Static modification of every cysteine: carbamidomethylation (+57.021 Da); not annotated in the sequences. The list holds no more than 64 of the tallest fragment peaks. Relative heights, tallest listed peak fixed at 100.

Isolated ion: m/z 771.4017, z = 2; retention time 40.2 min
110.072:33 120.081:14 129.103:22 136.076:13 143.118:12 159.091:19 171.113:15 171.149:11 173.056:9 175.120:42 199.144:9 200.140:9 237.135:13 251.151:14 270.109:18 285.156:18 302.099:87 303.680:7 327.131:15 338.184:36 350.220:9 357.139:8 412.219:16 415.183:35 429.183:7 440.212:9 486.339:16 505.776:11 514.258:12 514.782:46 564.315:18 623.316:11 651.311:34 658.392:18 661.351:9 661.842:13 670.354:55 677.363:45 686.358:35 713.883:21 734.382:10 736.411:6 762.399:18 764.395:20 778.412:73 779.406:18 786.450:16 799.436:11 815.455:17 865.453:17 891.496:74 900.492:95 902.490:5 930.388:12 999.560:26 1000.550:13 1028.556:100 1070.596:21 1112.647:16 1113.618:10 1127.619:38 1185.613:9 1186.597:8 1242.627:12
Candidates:
#1 DGEIVHLTPLEYR: 55%
#2 DDAIVHLTPLEYR: 45%
Neutral mass: 1540.789 Da
Interpreted peaks under the best match: 175.120 y1, 338.184 y2, 677.363 y5, 778.412 y6, 891.496 y7, 1028.556 y8, 514.782 y8++, 1127.619 y9, 564.315 y9++, 173.056 b2, 302.099 b3, 415.183 b4, 651.311 b6, 764.395 b7, 505.776 y8-H2O++, 623.316 a6, 762.399 parent-H2O++, 237.135 int VH, 251.151 int HL, 350.220 int IVH, 110.072 Imm-H, 136.076 Imm-Y

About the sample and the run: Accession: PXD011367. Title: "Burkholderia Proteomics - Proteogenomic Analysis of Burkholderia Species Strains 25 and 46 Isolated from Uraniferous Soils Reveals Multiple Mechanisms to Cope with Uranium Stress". organism=Burkholderia sp. H5.7(2011). Sample conditions: strain: SRS-46; genome: SAMN08567954; material: cells; treatment: untreated (no uranium); dose: 0 µM uranium; time: 1 day; medium: 4 M medium with 0.04% yeast extract. Proteins were proteolysed with trypsin. Mass spectrometer used: Q Exactive.